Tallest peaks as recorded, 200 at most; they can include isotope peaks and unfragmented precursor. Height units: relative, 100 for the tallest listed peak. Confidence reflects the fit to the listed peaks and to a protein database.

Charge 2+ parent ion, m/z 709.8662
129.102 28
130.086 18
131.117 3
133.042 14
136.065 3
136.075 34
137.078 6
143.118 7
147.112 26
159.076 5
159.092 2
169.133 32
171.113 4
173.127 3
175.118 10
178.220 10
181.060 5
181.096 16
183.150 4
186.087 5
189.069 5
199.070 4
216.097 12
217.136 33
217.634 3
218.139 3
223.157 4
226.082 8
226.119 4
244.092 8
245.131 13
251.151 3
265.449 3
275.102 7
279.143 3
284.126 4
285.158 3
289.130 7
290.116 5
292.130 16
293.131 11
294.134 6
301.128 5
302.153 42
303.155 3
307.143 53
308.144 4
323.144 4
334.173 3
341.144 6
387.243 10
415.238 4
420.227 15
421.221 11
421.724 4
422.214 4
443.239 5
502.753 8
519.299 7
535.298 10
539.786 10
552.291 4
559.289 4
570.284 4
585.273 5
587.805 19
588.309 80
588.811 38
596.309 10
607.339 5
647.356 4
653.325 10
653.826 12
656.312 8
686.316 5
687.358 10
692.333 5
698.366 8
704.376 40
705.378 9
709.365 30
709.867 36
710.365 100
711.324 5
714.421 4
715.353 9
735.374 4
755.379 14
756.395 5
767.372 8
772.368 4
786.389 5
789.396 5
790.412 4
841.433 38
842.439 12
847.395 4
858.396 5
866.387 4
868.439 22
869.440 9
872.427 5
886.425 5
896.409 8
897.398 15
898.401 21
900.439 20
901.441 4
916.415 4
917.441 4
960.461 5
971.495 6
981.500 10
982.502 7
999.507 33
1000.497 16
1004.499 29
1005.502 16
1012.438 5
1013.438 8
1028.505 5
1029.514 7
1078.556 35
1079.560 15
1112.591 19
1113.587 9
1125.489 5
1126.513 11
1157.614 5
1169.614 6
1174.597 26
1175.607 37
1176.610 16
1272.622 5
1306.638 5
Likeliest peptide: LMGLYHGQVLC[Carbamidomethyl]K
Confidence in the match: confident
Alternatives: nothing close
Formula: C63H103N17O16S2; Explained intensity: 49%; Cleavages seen: 11 of 11; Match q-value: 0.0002; Source protein: Trifunctional enzyme subunit alpha, mitochondrial (HADHA, P40939); Protein positions: 339-350; Organism: Homo sapiens; Precursor neutral mass: 1417.718 Da; Peptide ends: one end was not made by the enzyme; Order taken from the database: none
Assigned peaks: y1-H2O = 129.102, y1-NH3 = 130.086, Imm-C(cam) = 133.042, Imm-Y = 136.075, Imm-Y isotope = 137.078, internal GL-CO = 143.118, y1 = 147.112, internal GL = 171.113, internal GQ = 186.087, internal MG = 189.069, a2 = 217.136, a2 isotope = 218.139, b2 = 245.131, internal GQV = 285.158, y2-H2O = 289.130, y2-NH3 = 290.116, internal YH = 301.128, b3 = 302.153, b3 isotope = 303.155, y2 = 307.143, y2 isotope = 308.144, internal HGQ = 323.144, a4 = 387.243, b4 = 415.238, y3 = 420.227, y7^2+ = 421.221, y7^2+ isotope = 421.724, internal HGQV = 422.214, y8^2+ = 502.753, y4 = 519.299, y9^2+ = 559.289, y10^2+ = 587.805, y5 = 647.356, y11^2+ = 653.325, y11^2+ isotope = 653.826, y6 = 704.376, y6 isotope = 705.378, prec^2+ = 709.867, b6 = 715.353, y7 = 841.433, y7 isotope = 842.439, b8 = 900.439, b8 isotope = 901.441, b9-H2O = 981.500, b9-H2O isotope = 982.502, b9 = 999.507, y8 = 1004.499, y8 isotope = 1005.502, b10 = 1112.591, b10 isotope = 1113.587, y10 = 1174.597, y10 isotope = 1175.607, y10 2nd isotope = 1176.610, b11 = 1272.622

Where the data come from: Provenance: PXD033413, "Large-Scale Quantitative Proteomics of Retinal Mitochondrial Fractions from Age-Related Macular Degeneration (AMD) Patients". Sample: Homo sapiens. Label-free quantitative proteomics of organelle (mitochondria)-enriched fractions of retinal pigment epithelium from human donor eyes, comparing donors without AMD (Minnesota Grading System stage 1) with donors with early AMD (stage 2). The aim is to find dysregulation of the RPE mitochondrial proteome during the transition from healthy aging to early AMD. The sample: material: retinal pigment epithelium, organelle-enriched fraction; clinical group: early AMD (Minnesota Grading System stage 2). Digestion protease: trypsin. The instrument used was Orbitrap Fusion Lumos.